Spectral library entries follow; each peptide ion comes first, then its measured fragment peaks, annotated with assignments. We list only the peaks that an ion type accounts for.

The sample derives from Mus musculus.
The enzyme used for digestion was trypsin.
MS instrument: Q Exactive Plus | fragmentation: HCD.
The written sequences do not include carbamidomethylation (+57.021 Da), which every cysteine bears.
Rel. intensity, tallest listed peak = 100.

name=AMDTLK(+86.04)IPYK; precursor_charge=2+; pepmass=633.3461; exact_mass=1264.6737
# mass/charge,height,Annotation
104.053,8,imm(M)
129.102,7,y1-H2O
130.086,5,y1-NH3
136.076,4,imm(Y)
147.113,17,y1
175.090,62,a2
203.086,20,b2
310.177,19,y2
312.157,6,int(DTL-H2O)
318.111,9,b3
330.166,4,int(DTL)
348.122,4,int(MDT)
389.221,3,y3-H2O
401.150,5,b4-H2O
407.230,100,y3
419.161,5,b4
429.272,8,int(TLK(+86.04))
520.314,19,y4
544.302,17,int(DTLK(+86.04))
734.450,15,y5
847.526,9,y6
948.580,7,y7
1045.592,4,y8-H2O
1063.607,13,y8
Match confidence: 0.90

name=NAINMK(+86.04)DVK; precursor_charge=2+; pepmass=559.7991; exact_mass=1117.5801
# mass/charge,height,Annotation
129.103,10,y1-H2O
130.087,6,y1-NH3
147.113,17,y1
157.134,13,int(AI-CO)
158.093,100,a2
169.061,4,b2-NH3
185.129,3,int(AI)
186.088,70,b2
218.097,5,int(NM-CO)
228.135,12,int(IN)
246.092,4,int(NM)
246.182,28,y2
281.161,7,b3-H2O
282.144,6,b3-NH3
299.172,27,b3
330.167,19,int(K(+86.04)D)
343.199,4,y3-H2O
346.180,4,int(MK(+86.04))
359.177,3,int(INM)
361.209,20,y3
429.236,9,int(K(+86.04)DV)
460.226,15,int(NMK(+86.04))
461.210,18,int(MK(+86.04)D)
557.334,4,y4-H2O
575.251,17,int(NMK(+86.04)D)
575.344,27,y4
706.383,23,y5
803.402,16,y6-NH3
820.427,76,y6
916.485,4,y7-NH3
933.513,39,y7
1004.543,5,y8
Match confidence: 0.90

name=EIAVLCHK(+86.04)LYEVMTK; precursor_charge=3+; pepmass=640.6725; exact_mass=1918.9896
# mass/charge,height,Annotation
110.072,15,imm(H)
129.103,19,y1-H2O
130.087,12,y1-NH3
136.076,13,imm(Y)
143.118,26,int(AV-CO)
147.113,24,y1
171.113,10,int(AV)
215.140,100,a2
225.125,9,b2-H2O
230.150,10,y2-H2O
243.134,13,b2
248.161,43,y2
293.114,8,int(YE)
296.162,18,b3-H2O
298.098,15,int(CH)
352.199,10,int(HK(+86.04))
379.202,28,y3
392.184,5,int(YEV)
395.231,5,b4-H2O
411.182,10,int(LCH)
478.271,15,y4
512.229,11,int(CHK(+86.04))
607.314,9,y5
617.831,23,y9^2
625.314,18,int(LCHK(+86.04))
688.838,6,y10-H2O^2
689.338,6,y10-NH3^2
697.849,18,y10^2
754.391,20,y11^2
770.376,20,y6
803.930,7,y12^2
839.442,12,y13^2
883.462,20,y7
1097.597,16,y8
1234.652,12,y9
Match confidence: 0.90